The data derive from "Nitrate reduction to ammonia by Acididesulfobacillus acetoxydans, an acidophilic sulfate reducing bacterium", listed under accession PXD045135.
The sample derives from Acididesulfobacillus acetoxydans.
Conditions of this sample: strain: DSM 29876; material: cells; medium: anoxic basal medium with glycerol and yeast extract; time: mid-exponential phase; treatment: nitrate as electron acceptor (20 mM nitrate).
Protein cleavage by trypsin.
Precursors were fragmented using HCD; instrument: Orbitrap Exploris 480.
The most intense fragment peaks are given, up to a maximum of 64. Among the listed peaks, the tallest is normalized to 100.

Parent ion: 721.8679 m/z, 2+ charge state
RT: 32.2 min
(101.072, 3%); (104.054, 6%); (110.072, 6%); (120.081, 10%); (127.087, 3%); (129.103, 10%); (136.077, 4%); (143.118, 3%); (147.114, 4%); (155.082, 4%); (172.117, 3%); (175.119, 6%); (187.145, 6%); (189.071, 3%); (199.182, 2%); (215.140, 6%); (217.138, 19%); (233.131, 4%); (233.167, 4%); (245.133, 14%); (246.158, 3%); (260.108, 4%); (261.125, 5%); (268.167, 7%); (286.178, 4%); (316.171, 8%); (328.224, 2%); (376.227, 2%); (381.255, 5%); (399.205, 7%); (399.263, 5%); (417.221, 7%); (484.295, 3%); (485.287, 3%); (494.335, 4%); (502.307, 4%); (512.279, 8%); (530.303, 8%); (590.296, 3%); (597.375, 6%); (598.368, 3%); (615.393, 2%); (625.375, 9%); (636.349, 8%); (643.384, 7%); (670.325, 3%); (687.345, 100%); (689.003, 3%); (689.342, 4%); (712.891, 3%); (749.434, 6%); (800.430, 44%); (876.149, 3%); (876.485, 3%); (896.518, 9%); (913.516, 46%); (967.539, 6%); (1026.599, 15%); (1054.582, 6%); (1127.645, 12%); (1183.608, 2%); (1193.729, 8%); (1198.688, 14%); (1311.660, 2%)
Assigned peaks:
| m/z | ion |
|---|---|
| 120.08 | immonium F |
| 636.35 | y5 |
| 1054.58 | y9 |
| 175.12 | y1 |
| 749.43 | y6 |
| 104.05 | immonium M |
| 967.54 | y8 |
| 260.11 | b3 |
| 136.08 | immonium Y |
| 189.07 | b2 |
| 101.07 | immonium Q |
| 1311.66 | y12 |
| 1183.61 | y10 |
Sequence: MGAESAFIGQYLR (90%)
Mods: none | Calculated monoisotopic mass: 1441.7024 Da | Mass error: +13.1 ppm | Explained intensity: 12% | Source protein: Methionine synthase vitamin-B12 independent (DEACI_0215, A0A8S0VYC9) | Position in protein: 62-74 | Organism: Acididesulfobacillus acetoxydans | Observed mass: 1441.721 Da
Probably co-isolated: MLATLLLPSAGEAR (2+, m/z 721.91): b2 245.13, y2 246.16, b3 316.17, b4 417.22, b5 530.30, y6 590.30, b6 643.38, y7 687.35, y8 800.43, y9 913.52, y10 1026.60, y11 1127.65, y12 1198.69